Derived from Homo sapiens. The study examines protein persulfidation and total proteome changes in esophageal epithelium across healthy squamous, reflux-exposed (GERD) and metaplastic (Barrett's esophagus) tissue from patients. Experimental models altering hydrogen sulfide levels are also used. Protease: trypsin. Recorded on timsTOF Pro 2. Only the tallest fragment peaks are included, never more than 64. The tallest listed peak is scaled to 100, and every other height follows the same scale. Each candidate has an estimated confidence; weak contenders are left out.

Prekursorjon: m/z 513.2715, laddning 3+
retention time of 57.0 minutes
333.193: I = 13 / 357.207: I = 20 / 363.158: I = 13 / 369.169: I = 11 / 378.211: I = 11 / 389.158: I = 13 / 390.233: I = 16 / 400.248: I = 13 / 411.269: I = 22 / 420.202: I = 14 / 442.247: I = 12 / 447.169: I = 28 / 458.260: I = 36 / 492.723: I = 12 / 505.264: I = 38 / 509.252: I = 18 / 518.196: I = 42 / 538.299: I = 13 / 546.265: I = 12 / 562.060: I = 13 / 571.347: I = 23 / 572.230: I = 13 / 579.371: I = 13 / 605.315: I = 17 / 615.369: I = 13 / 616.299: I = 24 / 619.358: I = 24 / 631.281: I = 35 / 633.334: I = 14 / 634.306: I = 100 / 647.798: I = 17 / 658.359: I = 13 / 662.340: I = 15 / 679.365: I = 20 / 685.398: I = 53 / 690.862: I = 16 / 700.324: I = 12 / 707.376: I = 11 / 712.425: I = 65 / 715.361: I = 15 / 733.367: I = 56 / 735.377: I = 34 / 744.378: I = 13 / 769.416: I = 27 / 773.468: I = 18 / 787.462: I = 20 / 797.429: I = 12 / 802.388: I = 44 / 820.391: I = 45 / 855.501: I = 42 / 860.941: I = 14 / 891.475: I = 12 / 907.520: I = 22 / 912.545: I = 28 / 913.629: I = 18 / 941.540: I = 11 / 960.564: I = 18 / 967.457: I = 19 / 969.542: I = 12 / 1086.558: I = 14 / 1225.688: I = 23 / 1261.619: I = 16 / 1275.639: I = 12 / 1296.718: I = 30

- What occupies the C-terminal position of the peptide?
  K, lysine.

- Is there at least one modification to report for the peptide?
  None to report.

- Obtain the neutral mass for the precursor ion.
  Subtract 1.00728 from the m/z and multiply the result by 3: 1536.793 Da.

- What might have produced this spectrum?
  1) TKEVIFSVEDGSVK (confidence 99%)

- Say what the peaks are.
  y(4) (390.23) | y(5) (505.26) | y(6) (634.31) | y(7) (733.37) | y(8) (820.39) | y(9) (967.46) | b(4) (458.26) | b(5) (571.35) | y(6)-H2O (616.30) | y(7)-H2O (715.36) | y(8)-H2O (802.39)

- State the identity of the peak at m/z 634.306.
  The m/z 634.306 peak is y(6), meaning the last 6 residues (EDGSVK), charge 1+.

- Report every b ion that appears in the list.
  b4 and b5.

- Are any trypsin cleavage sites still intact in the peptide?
  Count: 1. Location: after K2.

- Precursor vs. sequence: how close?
  The expected m/z is 513.2751, making the error -7.1 ppm.